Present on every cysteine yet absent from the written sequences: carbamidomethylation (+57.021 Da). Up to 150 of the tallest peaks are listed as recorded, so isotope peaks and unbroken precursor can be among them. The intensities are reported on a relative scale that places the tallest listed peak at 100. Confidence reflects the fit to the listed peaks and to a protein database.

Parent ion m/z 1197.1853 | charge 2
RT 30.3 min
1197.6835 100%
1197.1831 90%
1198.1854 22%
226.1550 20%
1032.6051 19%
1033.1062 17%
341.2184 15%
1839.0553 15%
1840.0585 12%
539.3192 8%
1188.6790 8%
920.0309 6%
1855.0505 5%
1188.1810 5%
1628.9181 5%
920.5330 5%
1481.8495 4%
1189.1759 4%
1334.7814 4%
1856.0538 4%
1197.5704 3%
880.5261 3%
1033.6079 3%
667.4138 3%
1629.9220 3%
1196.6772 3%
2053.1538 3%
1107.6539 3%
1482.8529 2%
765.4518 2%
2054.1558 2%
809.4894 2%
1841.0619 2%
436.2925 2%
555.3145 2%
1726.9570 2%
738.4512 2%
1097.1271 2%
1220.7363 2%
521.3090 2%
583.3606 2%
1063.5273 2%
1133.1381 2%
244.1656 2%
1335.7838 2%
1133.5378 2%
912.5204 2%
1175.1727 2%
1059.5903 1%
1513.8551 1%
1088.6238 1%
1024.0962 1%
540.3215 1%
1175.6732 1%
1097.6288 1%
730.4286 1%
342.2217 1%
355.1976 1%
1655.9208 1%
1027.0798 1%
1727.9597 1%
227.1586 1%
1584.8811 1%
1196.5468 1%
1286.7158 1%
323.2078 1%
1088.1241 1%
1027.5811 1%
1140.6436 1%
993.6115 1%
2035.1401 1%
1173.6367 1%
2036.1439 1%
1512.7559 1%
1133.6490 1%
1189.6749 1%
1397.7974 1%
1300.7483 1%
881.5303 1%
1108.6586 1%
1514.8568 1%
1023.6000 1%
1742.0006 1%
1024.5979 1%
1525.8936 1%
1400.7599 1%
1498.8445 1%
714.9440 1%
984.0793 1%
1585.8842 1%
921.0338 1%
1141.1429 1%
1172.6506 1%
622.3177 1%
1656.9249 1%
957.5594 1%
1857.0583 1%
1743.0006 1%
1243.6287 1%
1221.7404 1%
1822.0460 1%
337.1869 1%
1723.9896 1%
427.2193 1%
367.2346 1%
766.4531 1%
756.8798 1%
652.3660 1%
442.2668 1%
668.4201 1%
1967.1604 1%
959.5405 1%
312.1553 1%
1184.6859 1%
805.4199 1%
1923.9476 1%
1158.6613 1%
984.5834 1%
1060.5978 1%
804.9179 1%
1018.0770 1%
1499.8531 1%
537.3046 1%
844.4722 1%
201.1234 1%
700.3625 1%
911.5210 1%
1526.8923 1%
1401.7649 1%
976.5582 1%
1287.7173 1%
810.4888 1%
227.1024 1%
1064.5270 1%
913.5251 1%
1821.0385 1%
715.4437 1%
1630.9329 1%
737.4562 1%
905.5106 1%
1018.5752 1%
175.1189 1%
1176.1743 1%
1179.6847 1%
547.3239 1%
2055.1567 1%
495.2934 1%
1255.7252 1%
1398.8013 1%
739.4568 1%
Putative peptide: LSEPKPIFFNLNIAAAKPTPPK (prob. 0.99)
Monoisotopic mass: 2392.3519 Da
Protein: Protein SON (SON, P18583)
Species: Homo sapiens
Order not shown by the fragments: P21-K22
Explained peaks:
prec 2+ isotope 1197.6835
prec 2+ 1197.1831
prec 2+ 2nd isotope 1198.1854
y(2)-H2O 226.1550
y(19) 2+ 1032.6051
y(19) 2+ isotope 1033.1062
y(3) 341.2184
y(17) 1839.0553
y(17) isotope 1840.0585
y(5) 539.3192
prec-NH3 2+ 1188.6790
y(17) 2+ 920.0309
b(17) 1855.0505
prec-H2O 2+ 1188.1810
y(15) 1628.9181
y(17) 2+ isotope 920.5330
y(14) 1481.8495
prec-NH3 2+ isotope 1189.1759
y(13) 1334.7814
b(17) isotope 1856.0538
y(9) 880.5261
y(19) 2+ 2nd isotope 1033.6079
y(6) 667.4138
y(15) isotope 1629.9220
b(19) 2053.1538
y(11) 1107.6539
y(14) isotope 1482.8529
b(7) 765.4518
b(19) isotope 2054.1558
y(8) 809.4894
y(17) 2nd isotope 1841.0619
internal-PKPI 436.2925
b(5) 555.3145
b(16) 1726.9570
y(7) 738.4512
y(20) 2+ 1097.1271
y(12) 1220.7363
y(5)-H2O 521.3090
internal-PKPIF 583.3606
y(2) 244.1656
y(13) isotope 1335.7838
b(8) 912.5204
b(9) 1059.5903
b(13) 1513.8551
y(20)-H2O 2+ isotope 1088.6238
y(19)-NH3 2+ 1024.0962
y(5) isotope 540.3215
y(20) 2+ isotope 1097.6288
internal-PKPIFF 730.4286
y(3) isotope 342.2217
internal-EPK 355.1976
b(15) 1655.9208
b(19) 2+ 1027.0798
b(16) isotope 1727.9597
y(2)-H2O isotope 227.1586
b(14) 1584.8811
b(11) 1286.7158
y(3)-H2O 323.2078
y(20)-H2O 2+ 1088.1241
b(19) 2+ isotope 1027.5811
y(21) 2+ 1140.6436
y(10) 993.6115
b(19)-H2O 2035.1401
b(10) 1173.6367
b(19)-H2O isotope 2036.1439
prec-NH3 2+ 2nd isotope 1189.6749
y(9) isotope 881.5303
y(11) isotope 1108.6586
b(13) isotope 1514.8568
y(19)-H2O 2+ 1023.6000
y(16) 1742.0006
y(19)-NH3 2+ isotope 1024.5979
b(12) 1400.7599
y(18) 2+ 984.0793
b(14) isotope 1585.8842
y(17) 2+ 2nd isotope 921.0338
y(21) 2+ isotope 1141.1429
b(15) isotope 1656.9249
b(17) 2nd isotope 1857.0583
y(16) isotope 1743.0006
y(12) isotope 1221.7404
y(17)-H2O isotope 1822.0460
internal-EPK-H2O 337.1869
y(16)-H2O 1723.9896
b(4) 427.2193
b(7) isotope 766.4531
b(6) 652.3660
y(4) 442.2668
y(6) isotope 668.4201
y(18) 1967.1604
b(3)-H2O 312.1553
y(18) 2+ isotope 984.5834
b(9) isotope 1060.5978
b(19)-H2O 2+ 1018.0770
b(5)-H2O 537.3046
b(2) 201.1234
y(17)-NH3 2+ 911.5210
b(12) isotope 1401.7649
b(18) 2+ 976.5582
b(11) isotope 1287.7173
y(8) isotope 810.4888
internal-EP 227.1024
b(8) isotope 913.5251
y(17)-H2O 1821.0385
y(15) 2nd isotope 1630.9329
a(7) 737.4562
b(19)-H2O 2+ isotope 1018.5752
b(19) 2nd isotope 2055.1567
y(7) isotope 739.4568

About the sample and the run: Taxon: Homo sapiens. Protease for the digest: trypsin. Tandem mass spectra were obtained by HCD.